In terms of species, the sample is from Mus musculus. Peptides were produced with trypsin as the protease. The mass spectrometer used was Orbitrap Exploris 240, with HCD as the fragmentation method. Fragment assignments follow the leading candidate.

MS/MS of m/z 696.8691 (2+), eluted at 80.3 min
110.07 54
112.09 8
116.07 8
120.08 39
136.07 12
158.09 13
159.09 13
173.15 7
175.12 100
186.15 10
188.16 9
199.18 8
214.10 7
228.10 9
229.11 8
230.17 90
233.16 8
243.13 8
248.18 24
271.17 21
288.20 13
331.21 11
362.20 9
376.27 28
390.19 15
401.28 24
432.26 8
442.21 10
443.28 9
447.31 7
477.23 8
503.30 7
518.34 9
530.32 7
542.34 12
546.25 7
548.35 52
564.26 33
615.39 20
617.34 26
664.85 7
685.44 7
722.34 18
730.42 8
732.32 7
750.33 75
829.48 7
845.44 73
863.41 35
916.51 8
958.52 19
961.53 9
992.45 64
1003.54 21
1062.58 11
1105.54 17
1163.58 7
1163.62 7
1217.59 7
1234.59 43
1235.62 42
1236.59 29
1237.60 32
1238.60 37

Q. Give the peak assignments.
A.
175.12 → y1
288.20 → y2
401.28 → y3
530.32 → y4
829.48 → y6
916.51 → y7
1003.54 → y8
390.19 → b1
477.23 → b2
564.26 → b3
750.33 → b4
863.41 → b5
992.45 → b6
1105.54 → b7
158.09 → y1-NH3
271.17 → y2-NH3
546.25 → b3-H2O
732.32 → b4-H2O
362.20 → a1
722.34 → a4
112.09 → imm R-NH3
159.09 → imm W
230.17 → cleaved tag

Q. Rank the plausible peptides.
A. (tmt)-C(cam)SSWIELIR (confidence 99%)

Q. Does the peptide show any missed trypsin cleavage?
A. No missed sites.